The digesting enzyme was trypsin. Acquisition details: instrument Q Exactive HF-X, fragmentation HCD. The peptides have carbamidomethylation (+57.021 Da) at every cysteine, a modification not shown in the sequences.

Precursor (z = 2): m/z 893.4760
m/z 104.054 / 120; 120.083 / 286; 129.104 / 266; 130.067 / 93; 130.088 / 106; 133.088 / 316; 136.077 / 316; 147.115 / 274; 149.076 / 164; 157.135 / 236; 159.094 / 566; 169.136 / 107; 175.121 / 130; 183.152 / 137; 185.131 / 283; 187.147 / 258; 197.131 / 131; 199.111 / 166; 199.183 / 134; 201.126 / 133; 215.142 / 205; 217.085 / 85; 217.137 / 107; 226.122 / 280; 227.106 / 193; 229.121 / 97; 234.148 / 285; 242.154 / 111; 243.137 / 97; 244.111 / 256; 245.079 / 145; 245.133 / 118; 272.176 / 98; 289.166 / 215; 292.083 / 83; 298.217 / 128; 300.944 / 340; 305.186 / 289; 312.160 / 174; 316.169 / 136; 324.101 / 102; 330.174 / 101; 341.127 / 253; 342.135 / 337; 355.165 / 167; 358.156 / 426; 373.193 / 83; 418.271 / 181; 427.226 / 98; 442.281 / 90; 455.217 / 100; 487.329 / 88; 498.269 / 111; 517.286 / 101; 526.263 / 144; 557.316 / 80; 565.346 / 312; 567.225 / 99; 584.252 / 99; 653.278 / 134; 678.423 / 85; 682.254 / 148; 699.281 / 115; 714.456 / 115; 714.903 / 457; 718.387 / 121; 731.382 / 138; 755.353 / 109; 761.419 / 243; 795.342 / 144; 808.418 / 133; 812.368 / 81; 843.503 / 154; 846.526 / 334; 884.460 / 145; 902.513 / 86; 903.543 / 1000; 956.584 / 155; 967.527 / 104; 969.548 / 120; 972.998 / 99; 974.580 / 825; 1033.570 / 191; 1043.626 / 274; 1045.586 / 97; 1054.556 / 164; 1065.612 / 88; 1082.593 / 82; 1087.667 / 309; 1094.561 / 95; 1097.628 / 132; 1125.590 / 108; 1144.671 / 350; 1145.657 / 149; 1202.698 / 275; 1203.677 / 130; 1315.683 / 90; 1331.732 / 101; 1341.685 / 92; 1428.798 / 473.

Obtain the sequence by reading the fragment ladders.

The 2+ precursor ion, m/z 893.4760, has neutral mass 1784.937 Da.

y series, C-terminal residue first, counted from water plus a proton (19.018):
y1 147.115: +128.097 = K
y2 234.148: +87.033 = S
y3 305.186: +71.038 = A
y4 418.271: +113.085 = L/I
y5 565.346: +147.075 = F
y6 678.423: +113.077 = L/I
y8 846.526: +168.103 = a gap that could be A + P
y9 903.543: +57.017 = G
y10 974.580: +71.037 = A
y11 1087.667: +113.087 = L/I
y12 1202.698: +115.031 = D
y13 1331.732: +129.034 = E
y14 1428.798: +97.066 = P
From the final y ion to the whole peptide (MH+): 357.15 = a gap, not read here

From the N-terminus, the b series, with one proton (1.007) as its origin:
b2 244.111: +243.104 = a gap that could be D + K, or D + Q, or E + N, or G + W
b3 358.156: +114.045 = N
b5 584.252: +226.096 = a gap that could be E + P
b6 699.281: +115.029 = D
b7 812.368: +113.087 = L/I

From these steps alone: {243.104}NPEDLAG{168.103}LFLASK. Any L could be I.

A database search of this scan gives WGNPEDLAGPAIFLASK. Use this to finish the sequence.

Gap 243.104 -> WG (243.101)
Gap 168.103 -> PA (168.090)
Total: 1784.910 Da calculated, 1784.937 Da from the precursor.

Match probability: 99%
Ion assignments:
F immonium	120.083
y1-H2O	129.104
y1-NH3	130.088
y1	147.115
int LA-CO	157.135
W immonium	159.094
int LA	185.131
int PE-CO	199.111
int DL-CO	201.126
int ED-CO	217.085
int AGP	226.122
int PE	227.106
int DL	229.121
y2	234.148
int LAG	242.154
b2	244.111
int ED	245.079
y3	305.186
b3-NH3	341.127
int PED	342.135
b3	358.156
y4	418.271
int PEDL	455.217
y5	565.346
b5-NH3	567.225
b5	584.252
y6	678.423
b6-NH3	682.254
b6	699.281
y14 2+	714.903
b7-NH3	795.342
b7	812.368
y8	846.526
prec-H2O 2+	884.460
y9	903.543
y10	974.580
y11	1087.667
y12	1202.698
y13	1331.732
y14	1428.798